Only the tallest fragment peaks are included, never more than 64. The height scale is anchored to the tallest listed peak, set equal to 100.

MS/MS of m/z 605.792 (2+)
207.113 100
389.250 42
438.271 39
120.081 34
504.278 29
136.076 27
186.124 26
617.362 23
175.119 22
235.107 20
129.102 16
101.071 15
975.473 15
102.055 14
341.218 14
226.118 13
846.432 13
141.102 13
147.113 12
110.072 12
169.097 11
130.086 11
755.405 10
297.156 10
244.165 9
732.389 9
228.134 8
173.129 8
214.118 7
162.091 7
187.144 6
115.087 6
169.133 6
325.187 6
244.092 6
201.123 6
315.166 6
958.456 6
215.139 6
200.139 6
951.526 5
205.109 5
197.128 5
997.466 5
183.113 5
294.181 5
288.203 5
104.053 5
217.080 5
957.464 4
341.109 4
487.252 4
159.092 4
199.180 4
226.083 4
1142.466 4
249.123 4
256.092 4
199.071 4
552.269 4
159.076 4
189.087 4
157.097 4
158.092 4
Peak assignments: 102.06 immonium E | 104.05 immonium M | 120.08 immonium F | 129.10 y1-H2O+ | 130.09 y1-NH3+ | 147.11 y1+ | 186.12 a2+ | 214.12 b2+ | 294.18 y2+ | 552.27 y4+ | 997.47 y8+
Putative peptide: NVNMTVEEFK - 0.90
PTMs: none
Explained intensity: 19%
Protein match: RE54691p (Dmel\CG3803, Q9W1F5)
Observed mass: 1209.569 Da

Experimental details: Sampled organism(s): Drosophila melanogaster. enzyme=trypsin. Instrument and fragmentation method: Q Exactive, HCD.